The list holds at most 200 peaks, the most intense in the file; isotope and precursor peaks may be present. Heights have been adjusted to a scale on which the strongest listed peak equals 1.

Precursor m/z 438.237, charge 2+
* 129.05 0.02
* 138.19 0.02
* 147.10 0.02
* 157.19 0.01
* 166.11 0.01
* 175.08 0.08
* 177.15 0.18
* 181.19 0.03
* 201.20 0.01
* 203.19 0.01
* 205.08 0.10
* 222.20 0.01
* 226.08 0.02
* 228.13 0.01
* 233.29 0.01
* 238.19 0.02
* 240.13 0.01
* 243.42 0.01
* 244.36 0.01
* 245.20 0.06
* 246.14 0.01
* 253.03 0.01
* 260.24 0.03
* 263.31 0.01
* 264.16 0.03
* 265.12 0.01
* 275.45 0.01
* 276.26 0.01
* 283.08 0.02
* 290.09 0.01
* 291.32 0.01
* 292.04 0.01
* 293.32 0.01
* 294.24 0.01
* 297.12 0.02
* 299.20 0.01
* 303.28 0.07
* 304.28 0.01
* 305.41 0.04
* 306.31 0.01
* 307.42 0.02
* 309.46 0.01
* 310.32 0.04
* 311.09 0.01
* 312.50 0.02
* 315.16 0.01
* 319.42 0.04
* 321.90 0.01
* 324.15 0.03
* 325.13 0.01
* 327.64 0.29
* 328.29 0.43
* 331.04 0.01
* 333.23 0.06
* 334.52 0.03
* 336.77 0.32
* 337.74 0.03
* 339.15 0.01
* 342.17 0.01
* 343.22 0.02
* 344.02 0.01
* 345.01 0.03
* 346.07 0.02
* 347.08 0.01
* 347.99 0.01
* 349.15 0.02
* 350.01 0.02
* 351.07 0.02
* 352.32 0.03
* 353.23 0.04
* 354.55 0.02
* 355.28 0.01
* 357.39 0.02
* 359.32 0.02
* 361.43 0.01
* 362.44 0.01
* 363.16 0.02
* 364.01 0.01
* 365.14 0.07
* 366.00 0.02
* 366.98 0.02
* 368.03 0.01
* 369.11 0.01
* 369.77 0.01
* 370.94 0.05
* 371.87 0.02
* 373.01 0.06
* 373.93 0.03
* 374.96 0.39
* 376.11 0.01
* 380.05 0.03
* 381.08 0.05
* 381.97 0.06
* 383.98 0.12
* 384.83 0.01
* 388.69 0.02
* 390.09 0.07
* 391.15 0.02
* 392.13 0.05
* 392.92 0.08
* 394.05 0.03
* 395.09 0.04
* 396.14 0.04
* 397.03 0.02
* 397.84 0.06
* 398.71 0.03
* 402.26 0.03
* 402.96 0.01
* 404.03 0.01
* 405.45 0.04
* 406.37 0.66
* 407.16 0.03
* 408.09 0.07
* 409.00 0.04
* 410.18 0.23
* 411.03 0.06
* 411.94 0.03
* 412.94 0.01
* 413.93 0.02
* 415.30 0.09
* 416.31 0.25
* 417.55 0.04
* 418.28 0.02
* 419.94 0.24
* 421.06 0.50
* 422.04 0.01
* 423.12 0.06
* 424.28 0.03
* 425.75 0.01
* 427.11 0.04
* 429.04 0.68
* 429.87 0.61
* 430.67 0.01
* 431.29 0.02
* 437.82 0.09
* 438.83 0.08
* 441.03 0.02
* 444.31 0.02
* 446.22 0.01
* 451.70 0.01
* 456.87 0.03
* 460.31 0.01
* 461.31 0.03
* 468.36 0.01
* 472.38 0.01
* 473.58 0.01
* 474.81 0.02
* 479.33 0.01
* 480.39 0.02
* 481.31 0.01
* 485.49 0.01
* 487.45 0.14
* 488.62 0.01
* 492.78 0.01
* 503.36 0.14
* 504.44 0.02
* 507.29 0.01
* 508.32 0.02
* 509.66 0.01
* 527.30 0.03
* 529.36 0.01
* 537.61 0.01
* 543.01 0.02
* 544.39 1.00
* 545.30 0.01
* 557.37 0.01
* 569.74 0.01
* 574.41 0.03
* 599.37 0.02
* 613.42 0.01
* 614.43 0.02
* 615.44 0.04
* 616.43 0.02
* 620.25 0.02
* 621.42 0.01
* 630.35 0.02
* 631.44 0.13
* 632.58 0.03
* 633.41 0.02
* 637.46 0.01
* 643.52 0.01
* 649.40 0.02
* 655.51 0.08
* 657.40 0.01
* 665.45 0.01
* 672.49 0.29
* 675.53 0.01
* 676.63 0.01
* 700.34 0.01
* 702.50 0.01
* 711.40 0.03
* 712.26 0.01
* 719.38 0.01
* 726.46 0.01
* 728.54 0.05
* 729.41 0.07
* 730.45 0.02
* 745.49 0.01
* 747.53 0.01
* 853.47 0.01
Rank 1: QDMQLIK, probability 70%
Neutral mass: 874.459 Da
Peak labels: b2-H2O+ 226.08, y2+ 260.24, b3+ 374.96, b3+ isotope 376.11, prec-H2O++ 429.04, b4+ 503.36, b4+ isotope 504.44, b6-H2O+ 711.40, b6-H2O+ isotope 712.26

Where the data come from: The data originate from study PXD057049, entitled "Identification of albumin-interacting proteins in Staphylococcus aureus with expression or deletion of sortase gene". The sample was sourced from Staphylococcus aureus. Recorded for this sample: genotype: wild type; treatment: albumin bait; extract: albumin pull-down. Proteolysis: trypsin. Recorded with CID fragmentation (instrument: LTQ Orbitrap Elite). Low-resolution MS/MS; allow 0.5 m/z on fragment masses.